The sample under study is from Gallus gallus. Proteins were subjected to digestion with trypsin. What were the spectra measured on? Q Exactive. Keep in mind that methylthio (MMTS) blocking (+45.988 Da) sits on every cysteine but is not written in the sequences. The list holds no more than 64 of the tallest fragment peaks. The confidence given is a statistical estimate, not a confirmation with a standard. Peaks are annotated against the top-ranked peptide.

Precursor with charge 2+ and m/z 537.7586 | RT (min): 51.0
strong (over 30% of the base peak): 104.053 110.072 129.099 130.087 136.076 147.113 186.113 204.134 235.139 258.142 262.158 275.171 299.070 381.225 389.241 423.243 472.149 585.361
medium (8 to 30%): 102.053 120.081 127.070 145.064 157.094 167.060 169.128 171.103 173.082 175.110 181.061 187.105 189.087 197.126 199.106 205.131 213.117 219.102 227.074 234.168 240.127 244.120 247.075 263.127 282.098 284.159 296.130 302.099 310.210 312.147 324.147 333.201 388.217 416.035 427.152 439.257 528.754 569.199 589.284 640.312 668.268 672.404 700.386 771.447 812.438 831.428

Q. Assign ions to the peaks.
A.
147.113	y1 +K
389.241	y3 +LE
585.361	y5 +PV
700.386	y6 +D
831.428	y7 +M
130.087	y1-17
258.142	y2-18
472.149	b4-18
569.199	b5-18
668.268	b6-18
528.754	precursor-18^2
439.257	internal-PVLE
102.053	E immonium
104.053	M immonium

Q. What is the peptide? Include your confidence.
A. QDMDPVLEK (confidence 0.99)

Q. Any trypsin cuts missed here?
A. Zero missed sites.